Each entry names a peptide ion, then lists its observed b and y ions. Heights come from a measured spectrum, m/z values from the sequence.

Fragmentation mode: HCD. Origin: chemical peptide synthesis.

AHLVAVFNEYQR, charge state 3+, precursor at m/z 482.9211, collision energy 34
• 175.119 <35> [y1]
• 209.103 <46> [b2]
• 303.178 <29> [y2]
• 322.187 <56> [b3]
• 421.256 <39> [b4]
• 466.241 <59> [y3]
• 492.293 <100> [b5]
• 591.361 <52> [b6]
• 595.283 <42> [y4]
• 709.326 <69> [y5]
• 738.430 <8> [b7]
• 856.395 <19> [y6]

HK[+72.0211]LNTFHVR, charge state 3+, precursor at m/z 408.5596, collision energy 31
• 175.119 <60> [y1]
• 206.127 <35> [y3²⁺]
• 274.187 <36> [y2]
• 279.661 <6> [y4²⁺]
• 283.158 <8> [b4²⁺]
• 330.185 <10> [y5²⁺]
• 333.682 <25> [b5²⁺]
• 338.182 <38> [b2]
• 387.206 <12> [y6²⁺]
• 411.246 <100> [y3]
• 443.748 <4> [y7²⁺]
• 451.266 <8> [b3]
• 543.806 <5> [y8²⁺]
• 558.315 <32> [y4]
• 565.309 <11> [b4]
• 659.362 <12> [y5]
• 666.357 <17> [b5]
• 773.405 <10> [y6]
• 813.425 <6> [b6]
• 886.489 <3> [y7]

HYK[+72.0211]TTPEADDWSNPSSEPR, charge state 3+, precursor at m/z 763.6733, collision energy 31
• 175.119 <32> [y1]
• 272.172 <72> [y2]
• 301.130 <24> [b2]
• 336.669 <46> [y6²⁺]
• 393.691 <3> [y7²⁺]
• 400.701 <3> [b6²⁺]
• 401.214 <6> [y3]
• 488.246 <14> [y4]
• 501.246 <43> [b3]
• 558.254 <7> [b9²⁺]
• 575.278 <12> [y5]
• 602.293 <7> [b4]
• 645.273 <2> [y11²⁺]
• 672.331 <100> [y6]
• 703.341 <50> [b5]
• 786.374 <23> [y7]
• 873.406 <71> [y8]
• 929.436 <32> [b7]
• 1000.473 <9> [b8]
• 1009.424 <2> [b17²⁺]
• 1059.485 <7> [y9]
• 1115.500 <10> [b9]
• 1174.512 <7> [y10]
• 1230.527 <45> [b10]
• 1289.539 <5> [y11]
• 1416.607 <3> [b11]
• 1503.639 <3> [b12]
• 1586.672 <4> [y14]

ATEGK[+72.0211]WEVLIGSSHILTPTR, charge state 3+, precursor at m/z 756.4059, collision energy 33
• 173.092 <15> [b2]
• 175.119 <18> [y1]
• 302.135 <3> [b3]
• 359.156 <3> [b4]
• 373.219 <25> [y3]
• 419.251 <7> [y7²⁺]
• 462.767 <2> [y8²⁺]
• 474.267 <21> [y4]
• 506.283 <2> [y9²⁺]
• 534.793 <21> [y10²⁺]
• 559.272 <4> [b5]
• 587.351 <35> [y5]
• 591.336 <19> [y11²⁺]
• 647.878 <21> [y12²⁺]
• 672.346 <6> [b12²⁺]
• 697.412 <20> [y13²⁺]
• 700.435 <23> [y6]
• 745.352 <3> [b6]
• 761.933 <17> [y14²⁺]
• 837.494 <12> [y7]
• 854.973 <24> [y15²⁺]
• 874.394 <3> [b7]
• 924.526 <10> [y8]
• 955.031 <2> [y16²⁺]
• 983.541 <7> [y17²⁺]
• 1011.558 <15> [y9]
• 1068.580 <100> [y10]
• 1086.547 <1> [b9]
• 1181.664 <45> [y11]
• 1294.748 <33> [y12]
• 1393.816 <13> [y13]
• 1522.859 <7> [y14]
• 1708.938 <1> [y15]

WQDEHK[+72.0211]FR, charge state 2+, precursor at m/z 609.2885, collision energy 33
• 175.119 <24> [y1]
• 315.145 <8> [b2]
• 322.187 <19> [y2]
• 330.185 <8> [y4²⁺]
• 394.706 <2> [y5²⁺]
• 430.172 <3> [b3]
• 452.220 <5> [y6²⁺]
• 516.249 <9> [y7²⁺]
• 522.303 <28> [y3]
• 559.215 <1> [b4]
• 659.362 <32> [y4]
• 696.274 <4> [b5]
• 788.405 <31> [y5]
• 896.390 <2> [b6]
• 903.432 <100> [y6]
• 1031.490 <28> [y7]
• 1043.458 <3> [b7]